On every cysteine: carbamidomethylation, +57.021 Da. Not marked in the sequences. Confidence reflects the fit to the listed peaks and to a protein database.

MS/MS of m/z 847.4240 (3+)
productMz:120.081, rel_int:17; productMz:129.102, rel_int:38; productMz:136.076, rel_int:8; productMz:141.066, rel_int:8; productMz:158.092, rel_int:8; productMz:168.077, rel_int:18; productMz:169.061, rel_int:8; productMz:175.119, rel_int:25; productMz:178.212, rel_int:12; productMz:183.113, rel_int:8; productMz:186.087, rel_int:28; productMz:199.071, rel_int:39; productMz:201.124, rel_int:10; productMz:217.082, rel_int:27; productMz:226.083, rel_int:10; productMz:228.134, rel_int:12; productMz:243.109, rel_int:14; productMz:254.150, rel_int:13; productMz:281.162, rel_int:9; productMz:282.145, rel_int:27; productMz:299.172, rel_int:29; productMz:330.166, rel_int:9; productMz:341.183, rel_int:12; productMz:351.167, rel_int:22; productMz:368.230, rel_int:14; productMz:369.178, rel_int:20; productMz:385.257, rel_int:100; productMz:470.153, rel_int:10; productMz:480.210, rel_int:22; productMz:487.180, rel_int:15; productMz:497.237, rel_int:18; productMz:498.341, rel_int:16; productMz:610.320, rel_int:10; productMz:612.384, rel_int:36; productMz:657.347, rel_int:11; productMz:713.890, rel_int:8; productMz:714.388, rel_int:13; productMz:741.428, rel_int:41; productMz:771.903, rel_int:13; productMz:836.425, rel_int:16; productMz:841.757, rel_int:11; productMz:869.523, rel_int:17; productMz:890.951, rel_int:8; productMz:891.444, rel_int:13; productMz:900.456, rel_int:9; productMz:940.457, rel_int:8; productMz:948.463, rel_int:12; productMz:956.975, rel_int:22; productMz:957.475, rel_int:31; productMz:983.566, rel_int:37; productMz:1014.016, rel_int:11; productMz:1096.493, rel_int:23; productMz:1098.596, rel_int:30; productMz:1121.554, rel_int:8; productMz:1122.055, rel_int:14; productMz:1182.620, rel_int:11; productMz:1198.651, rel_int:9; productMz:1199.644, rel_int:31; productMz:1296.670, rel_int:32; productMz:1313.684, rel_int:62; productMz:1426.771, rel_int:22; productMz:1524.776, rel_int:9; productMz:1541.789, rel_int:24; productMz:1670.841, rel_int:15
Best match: QGLSEINQEDINTN(deam)NKENIPIR
Est. probability: 85%
Also possible: QGLSEINQEDINTNN(deam)KENIPIR, probability 10%
Mods: deamidation on N14
Elemental formula: C105H174N32O41
Explained intensity: 78%
Bonds covered: 16 of 21
Neutral mass: 2539.250 Da
Annotated peaks for the first candidate: 158.092 a2; 168.077 b2-18; 169.061 b2-17; 175.119 y1; 183.113 internal LS-18; 186.087 b2; 199.071 internal SE-18; 201.124 internal LS; 217.082 internal SE; 228.134 internal IN; 243.109 internal NQ; 281.162 b3-18; 282.145 b3-17; 299.172 b3; 330.166 internal LSE; 368.230 y3-17; 369.178 b4-17; 385.257 y3; 487.180 internal NQED; 497.237 b5-18; 498.341 y4; 610.320 b6-18; 612.384 y5; 657.347 y11^2+; 713.890 y12^2+; 714.388 y12^2+ 13C; 741.428 y6; 841.757 precursor-17^3+; 869.523 y7; 890.951 y15-18^2+; 891.444 y15-18^2+ 13C; 948.463 y16-17^2+; 956.975 y16^2+; 957.475 y16^2+ 13C; 983.566 y8; 1096.493 b10-18; 1098.596 y9; 1121.554 y19^2+; 1122.055 y19^2+ 13C; 1182.620 y10-17; 1199.644 y10; 1313.684 y11; 1426.771 y12; 1524.776 y13-17; 1541.789 y13; 1670.841 y14

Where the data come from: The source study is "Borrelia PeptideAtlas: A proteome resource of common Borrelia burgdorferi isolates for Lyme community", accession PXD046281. organism=Borreliella burgdorferi. The sample: run type: fraction series; strain: B31-5A4; extract: total proteome, high pH reversed-phase fractionation; fraction: fraction 10.